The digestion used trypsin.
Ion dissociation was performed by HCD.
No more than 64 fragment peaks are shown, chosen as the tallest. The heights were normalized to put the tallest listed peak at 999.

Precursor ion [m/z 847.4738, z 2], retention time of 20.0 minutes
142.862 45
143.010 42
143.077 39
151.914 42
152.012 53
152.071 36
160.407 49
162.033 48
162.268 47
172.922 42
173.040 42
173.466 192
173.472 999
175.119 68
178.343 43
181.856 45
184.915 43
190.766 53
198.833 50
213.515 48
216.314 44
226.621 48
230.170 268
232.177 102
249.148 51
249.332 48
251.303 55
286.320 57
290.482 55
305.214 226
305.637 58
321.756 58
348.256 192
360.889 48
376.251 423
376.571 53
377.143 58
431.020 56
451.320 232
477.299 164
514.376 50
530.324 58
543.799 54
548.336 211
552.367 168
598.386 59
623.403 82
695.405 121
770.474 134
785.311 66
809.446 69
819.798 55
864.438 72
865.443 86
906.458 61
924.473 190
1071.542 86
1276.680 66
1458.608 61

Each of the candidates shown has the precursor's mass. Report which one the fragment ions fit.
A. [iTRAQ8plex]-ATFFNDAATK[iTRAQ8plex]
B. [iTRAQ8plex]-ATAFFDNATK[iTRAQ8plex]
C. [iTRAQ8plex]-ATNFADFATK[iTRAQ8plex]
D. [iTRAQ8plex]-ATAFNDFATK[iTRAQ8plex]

[iTRAQ8plex]-ATAFNDFATK[iTRAQ8plex] (D).

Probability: 99%
Fragment assignments:
305.21 → tag ion
348.26 → a1+
376.25 → b1+
377.14 → int(FND)
451.32 → y1+
477.30 → b2+
530.32 → b3-H2O+
548.34 → b3+
552.37 → y2+
623.40 → y3+
695.41 → b4+
770.47 → y4+
809.45 → b5+
906.46 → b6-H2O+
924.47 → b6+
1071.54 → b7+